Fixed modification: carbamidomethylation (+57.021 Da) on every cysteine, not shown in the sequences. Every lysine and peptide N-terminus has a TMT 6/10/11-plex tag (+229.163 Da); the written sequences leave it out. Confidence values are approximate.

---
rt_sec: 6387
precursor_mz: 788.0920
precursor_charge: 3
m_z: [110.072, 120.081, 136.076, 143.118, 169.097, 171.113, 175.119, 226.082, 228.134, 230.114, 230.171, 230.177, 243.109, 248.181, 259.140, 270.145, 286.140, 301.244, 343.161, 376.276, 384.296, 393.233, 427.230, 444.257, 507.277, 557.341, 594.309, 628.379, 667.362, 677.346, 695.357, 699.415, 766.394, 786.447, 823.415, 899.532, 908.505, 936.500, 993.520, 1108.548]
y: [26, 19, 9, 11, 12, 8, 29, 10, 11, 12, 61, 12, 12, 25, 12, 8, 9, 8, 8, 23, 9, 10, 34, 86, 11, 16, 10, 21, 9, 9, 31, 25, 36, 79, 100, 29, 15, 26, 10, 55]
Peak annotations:
175.119,y1
444.257,y4
557.341,y5
628.379,y6
699.415,y7
786.447,y8
899.532,y9
393.233,b1
507.277,b2
594.309,b3
695.357,b4
766.394,b5
823.415,b6
936.500,b7
993.520,b8
1108.548,b9
259.140,y2-NH3
427.230,y4-NH3
677.346,b4-H2O
667.362,a4
908.505,a7
143.118,internal GI-CO
169.097,internal PA
171.113,internal GI
228.134,internal LN
230.114,internal TAG
243.109,internal NQ
270.145,internal PAT
286.140,internal IGD
343.161,internal DLN
136.076,imm(Y)
230.171,tag ion
Putative peptide: YNSTAGIGDLNQLSAAIPATR (0.99)
Theoretical neutral mass: 2361.2491 Da
Explained intensity: 86%
Protein match: Copine-8 (CPNE8, Q86YQ8)
Location: 5-25
Order taken from the database: L10-Q12, P18-T20

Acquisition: The specimen is from Homo sapiens. Sample details: run type: fraction series; material: cells; fraction: 5. enzyme=trypsin. Note that the data were acquired on Q Exactive HF with HCD fragmentation.